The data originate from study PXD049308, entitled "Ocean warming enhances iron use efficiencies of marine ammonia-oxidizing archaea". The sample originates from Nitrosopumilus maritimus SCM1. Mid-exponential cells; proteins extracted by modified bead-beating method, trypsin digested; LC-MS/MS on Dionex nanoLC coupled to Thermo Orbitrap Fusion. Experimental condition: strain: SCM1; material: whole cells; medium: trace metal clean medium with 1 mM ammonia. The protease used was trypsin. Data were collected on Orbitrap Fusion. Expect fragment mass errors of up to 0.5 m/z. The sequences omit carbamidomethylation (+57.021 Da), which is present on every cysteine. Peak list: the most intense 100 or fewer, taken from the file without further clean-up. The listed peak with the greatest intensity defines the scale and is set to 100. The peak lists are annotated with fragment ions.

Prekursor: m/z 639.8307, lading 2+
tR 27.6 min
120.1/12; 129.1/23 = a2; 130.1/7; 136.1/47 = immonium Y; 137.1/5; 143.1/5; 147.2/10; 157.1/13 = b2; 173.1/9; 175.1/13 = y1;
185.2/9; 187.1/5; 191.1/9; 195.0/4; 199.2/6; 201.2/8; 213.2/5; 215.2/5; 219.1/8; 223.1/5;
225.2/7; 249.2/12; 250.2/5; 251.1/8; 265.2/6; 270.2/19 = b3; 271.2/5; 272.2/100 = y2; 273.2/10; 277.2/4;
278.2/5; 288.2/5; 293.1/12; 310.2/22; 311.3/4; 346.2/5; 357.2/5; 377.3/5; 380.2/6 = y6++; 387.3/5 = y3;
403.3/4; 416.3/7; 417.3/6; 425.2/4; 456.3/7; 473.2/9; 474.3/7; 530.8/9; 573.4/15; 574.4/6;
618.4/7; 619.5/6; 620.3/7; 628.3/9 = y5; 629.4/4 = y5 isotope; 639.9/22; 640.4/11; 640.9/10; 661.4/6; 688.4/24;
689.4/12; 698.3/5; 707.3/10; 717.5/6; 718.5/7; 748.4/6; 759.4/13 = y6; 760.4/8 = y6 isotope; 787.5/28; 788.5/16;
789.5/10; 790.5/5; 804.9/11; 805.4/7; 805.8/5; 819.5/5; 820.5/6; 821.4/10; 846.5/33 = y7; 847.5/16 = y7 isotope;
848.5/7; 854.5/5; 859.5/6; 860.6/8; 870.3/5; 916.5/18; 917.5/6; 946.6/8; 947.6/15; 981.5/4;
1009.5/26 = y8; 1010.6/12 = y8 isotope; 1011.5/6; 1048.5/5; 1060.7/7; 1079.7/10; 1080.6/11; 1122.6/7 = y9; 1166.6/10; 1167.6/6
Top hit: GVLYSMQIDPR (confidence 0.99)
Calculated monoisotopic mass: 1277.6438 Da; Precursor error: +2.4 ppm; Bond coverage: 8 of 10; From protein: AAA ATPase central domain protein (Nmar_0270, A9A338); Position in protein: 235-245; Residues the ladder does not order: G1-V2, Q7-I8